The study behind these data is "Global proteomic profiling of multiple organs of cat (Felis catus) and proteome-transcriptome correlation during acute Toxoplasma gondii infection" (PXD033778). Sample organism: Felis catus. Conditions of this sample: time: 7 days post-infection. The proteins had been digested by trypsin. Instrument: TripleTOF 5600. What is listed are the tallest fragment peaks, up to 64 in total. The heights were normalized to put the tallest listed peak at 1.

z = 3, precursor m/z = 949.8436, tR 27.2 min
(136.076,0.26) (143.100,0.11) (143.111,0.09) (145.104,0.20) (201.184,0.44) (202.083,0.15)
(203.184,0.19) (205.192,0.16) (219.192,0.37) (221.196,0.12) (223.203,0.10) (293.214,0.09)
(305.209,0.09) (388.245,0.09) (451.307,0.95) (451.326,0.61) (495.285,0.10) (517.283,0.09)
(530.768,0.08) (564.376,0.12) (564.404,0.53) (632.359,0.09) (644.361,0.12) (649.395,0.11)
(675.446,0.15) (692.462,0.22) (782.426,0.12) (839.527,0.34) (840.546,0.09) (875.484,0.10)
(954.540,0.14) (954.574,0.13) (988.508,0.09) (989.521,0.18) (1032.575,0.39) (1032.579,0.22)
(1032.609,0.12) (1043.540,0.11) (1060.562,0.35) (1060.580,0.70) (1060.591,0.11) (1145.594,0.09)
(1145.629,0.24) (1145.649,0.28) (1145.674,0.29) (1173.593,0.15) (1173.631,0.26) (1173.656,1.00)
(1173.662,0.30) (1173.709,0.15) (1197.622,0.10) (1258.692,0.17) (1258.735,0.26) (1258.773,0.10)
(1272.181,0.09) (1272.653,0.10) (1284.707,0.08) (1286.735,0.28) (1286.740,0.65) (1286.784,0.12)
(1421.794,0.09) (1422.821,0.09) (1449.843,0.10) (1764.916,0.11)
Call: [+304.2054]-TSRPENAIIYNSNEDFQIK[+304.2054] (confident, 99%)
Elemental formula: C111[13C]14H199N33[15N]2O40
Precursor mass error: +2.3 ppm
Bond coverage: 14 of 18
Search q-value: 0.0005
From protein: Transketolase (TKT, A0ABI7YVR3)
Residues: 535-553
Taxon: Felis catus
Precursor neutral mass: 2846.509 Da
Labelled peaks:
mz,ion
451.326,y1
564.404,y2
692.462,y3
839.527,y4
954.540,y5
1197.622,y7
649.395,b3
875.484,b5
989.521,b6
1060.562,b7
1173.656,b8
1286.735,b9
782.426,b11++
1764.916,b13
675.446,y3-NH3
632.359,b3-NH3
1043.540,b7-NH3
1032.575,a7
1145.649,a8
1258.735,a9
136.076,Y immonium